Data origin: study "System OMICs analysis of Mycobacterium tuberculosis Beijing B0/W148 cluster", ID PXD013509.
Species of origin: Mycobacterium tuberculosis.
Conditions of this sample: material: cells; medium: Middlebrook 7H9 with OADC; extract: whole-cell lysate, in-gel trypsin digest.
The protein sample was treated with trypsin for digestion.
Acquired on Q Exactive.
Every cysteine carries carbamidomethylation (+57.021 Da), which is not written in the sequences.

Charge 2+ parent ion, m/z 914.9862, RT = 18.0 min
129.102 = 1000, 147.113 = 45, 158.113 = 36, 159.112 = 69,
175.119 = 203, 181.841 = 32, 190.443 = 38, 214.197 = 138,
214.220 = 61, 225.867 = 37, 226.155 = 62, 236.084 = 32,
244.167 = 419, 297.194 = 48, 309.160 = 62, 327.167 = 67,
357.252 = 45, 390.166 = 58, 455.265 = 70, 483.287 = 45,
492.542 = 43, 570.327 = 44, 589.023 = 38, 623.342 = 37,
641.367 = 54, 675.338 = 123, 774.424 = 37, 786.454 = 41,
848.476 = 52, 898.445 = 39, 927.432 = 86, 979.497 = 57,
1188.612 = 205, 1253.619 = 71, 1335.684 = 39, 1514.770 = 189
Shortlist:
1) SVKPASAPQDTTTSTIPK (good)
Theoretical neutral mass: 1827.9578 Da | Source protein: RNA polymerase sigma factor SigA (sigA, P9WGI1) | Residues: 57-74 | Taxon: Mycobacterium tuberculosis
What each peak is:
y(1)-H2O 129.102
y(1) 147.113
a(2) 159.112
y(2)-H2O 226.155
y(2) 244.167
b(3)-H2O 297.194
internal-PASA 327.167
y(3) 357.252
b(6) 570.327
b(7) 641.367
y(8) 848.476
y(11) 1188.612
y(15) 1514.770